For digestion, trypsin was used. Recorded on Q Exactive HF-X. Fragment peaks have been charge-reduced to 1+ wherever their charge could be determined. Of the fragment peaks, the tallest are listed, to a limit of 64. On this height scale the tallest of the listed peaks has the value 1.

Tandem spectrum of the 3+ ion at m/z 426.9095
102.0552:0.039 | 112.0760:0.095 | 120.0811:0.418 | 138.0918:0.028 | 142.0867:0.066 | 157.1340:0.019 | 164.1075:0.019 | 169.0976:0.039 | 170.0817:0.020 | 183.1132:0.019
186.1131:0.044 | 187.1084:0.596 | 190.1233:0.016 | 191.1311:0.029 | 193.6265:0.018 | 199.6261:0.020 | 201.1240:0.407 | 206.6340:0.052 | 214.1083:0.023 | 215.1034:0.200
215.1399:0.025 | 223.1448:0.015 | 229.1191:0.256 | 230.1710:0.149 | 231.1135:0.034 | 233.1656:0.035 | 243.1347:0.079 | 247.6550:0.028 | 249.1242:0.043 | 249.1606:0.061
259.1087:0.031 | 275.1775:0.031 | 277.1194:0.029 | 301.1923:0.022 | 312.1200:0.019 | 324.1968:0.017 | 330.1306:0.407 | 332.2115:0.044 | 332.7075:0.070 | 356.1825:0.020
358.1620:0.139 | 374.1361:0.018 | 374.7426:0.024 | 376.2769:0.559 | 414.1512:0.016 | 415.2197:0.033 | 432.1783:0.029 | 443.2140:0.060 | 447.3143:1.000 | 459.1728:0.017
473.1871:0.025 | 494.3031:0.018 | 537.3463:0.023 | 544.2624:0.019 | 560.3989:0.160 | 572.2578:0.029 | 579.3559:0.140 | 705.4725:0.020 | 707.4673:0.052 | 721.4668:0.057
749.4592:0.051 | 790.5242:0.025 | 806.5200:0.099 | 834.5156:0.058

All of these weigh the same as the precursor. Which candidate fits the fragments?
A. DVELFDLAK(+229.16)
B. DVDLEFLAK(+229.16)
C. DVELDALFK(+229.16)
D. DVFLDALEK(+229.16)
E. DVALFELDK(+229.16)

The answer is B, DVDLEFLAK(+229.16).

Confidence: confident, 99%
Assigned peaks:
376.2769,y1
447.3143,y2
560.3989,y3
707.4673,y4
215.1034,b2
330.1306,b3
443.2140,b4
572.2578,b5
312.1200,b3-H2O
187.1084,a2
415.2197,a4
544.2624,a5
201.1240,internal DL-CO
215.1399,internal LE-CO
229.1191,internal DL
243.1347,internal LE
249.1242,internal EF-CO
259.1087,internal EF-H2O
277.1194,internal EF
358.1620,internal DLE
102.0552,immonium E
120.0811,immonium F
230.1710,tag ion